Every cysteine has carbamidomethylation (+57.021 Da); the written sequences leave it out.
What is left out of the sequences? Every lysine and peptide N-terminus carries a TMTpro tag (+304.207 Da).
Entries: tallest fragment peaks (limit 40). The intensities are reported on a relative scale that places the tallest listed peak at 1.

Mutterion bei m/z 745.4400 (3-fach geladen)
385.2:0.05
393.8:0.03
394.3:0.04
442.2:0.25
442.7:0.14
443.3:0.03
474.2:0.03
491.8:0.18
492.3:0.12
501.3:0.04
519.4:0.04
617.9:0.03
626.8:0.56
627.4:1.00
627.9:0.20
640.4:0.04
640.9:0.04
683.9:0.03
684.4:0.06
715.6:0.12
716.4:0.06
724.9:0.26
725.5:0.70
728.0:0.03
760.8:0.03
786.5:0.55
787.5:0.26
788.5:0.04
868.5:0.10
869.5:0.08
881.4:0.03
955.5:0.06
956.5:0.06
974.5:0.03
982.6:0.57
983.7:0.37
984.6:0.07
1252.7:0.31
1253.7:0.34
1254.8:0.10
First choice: LTPVAPVPEASPALLDALR
ID confidence: fairly high
Mods: only the fixed ones
Bonds covered: 9 of 18
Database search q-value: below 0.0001
Protein's organism: Streptomyces formicae
Measured neutral mass: 2233.298 Da
Marked peaks: 474.2 [y4+], 868.5 [y8+], 955.5 [y9+], 1252.7 [y12+], 626.8 [y12++], 724.9 [y14++], 519.4 [b2+], 715.6 [b4+], 786.5 [b5+], 393.8 [b5++], 442.2 [b6++], 982.6 [b7+], 491.8 [b7++], 640.9 [b10++], 684.4 [b11++], 974.5 [b17++], 617.9 [y12-H2O++], 501.3 [b2-H2O+], 716.4 [b4+ 13C], 787.5 [b5+ 13C], 983.7 [b7+ 13C]

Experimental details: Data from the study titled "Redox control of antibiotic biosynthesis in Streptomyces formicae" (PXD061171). The sample was sourced from Streptomyces formicae. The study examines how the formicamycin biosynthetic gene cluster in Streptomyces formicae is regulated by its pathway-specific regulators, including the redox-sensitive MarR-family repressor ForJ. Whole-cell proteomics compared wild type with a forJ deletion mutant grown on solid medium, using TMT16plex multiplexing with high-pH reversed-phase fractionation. Experimental condition: material: whole-cell biomass; medium: SFM agar; time: 5 days growth. Digested with trypsin. Instrument and fragmentation method: Orbitrap Eclipse, CID. Low-resolution MS/MS; allow 0.5 m/z on fragment masses.